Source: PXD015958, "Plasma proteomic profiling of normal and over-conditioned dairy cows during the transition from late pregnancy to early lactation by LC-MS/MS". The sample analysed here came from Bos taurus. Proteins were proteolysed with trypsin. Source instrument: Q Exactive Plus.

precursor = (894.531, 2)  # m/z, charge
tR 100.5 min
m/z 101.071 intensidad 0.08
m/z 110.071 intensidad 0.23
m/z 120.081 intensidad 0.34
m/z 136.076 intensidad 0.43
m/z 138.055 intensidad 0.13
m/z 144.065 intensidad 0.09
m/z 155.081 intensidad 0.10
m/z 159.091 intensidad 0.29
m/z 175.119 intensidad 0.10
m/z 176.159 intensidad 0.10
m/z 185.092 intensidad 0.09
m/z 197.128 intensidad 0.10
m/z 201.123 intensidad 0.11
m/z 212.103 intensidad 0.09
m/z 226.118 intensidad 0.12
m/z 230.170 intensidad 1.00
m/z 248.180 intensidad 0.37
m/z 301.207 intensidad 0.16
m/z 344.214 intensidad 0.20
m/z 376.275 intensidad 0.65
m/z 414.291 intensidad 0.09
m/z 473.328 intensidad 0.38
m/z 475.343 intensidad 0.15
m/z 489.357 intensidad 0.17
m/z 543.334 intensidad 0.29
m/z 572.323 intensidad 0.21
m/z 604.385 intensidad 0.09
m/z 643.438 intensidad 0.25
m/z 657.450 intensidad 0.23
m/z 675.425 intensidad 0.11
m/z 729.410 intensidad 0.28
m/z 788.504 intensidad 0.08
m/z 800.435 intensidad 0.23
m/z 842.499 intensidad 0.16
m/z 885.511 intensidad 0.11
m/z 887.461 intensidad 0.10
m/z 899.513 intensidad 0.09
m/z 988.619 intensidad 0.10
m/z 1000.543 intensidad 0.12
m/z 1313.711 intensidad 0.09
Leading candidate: [+229.1629]-NLDLDSIIAEVK[+229.1629]
Conf.: 99%
Modifications: a TMT 6/10/11-plex tag on the N-terminus and a TMT 6/10/11-plex tag on K12
Formula: C74[13C]8H140N16[15N]2O25
Calculated monoisotopic mass: 1787.0446 Da
Share of listed intensity explained: 40%
Cleavages seen: 9 of 11
Peak labels: whole tag (230.170); b1 (344.214); y1 (376.275); y2 (475.343); b3 (572.323); y3 (604.385); y4 (675.425); y5 (788.504); b5 (800.435); precursor-H2O 2+ (885.511); b6 (887.461); y7 (988.619); b7 (1000.543); b10 (1313.711)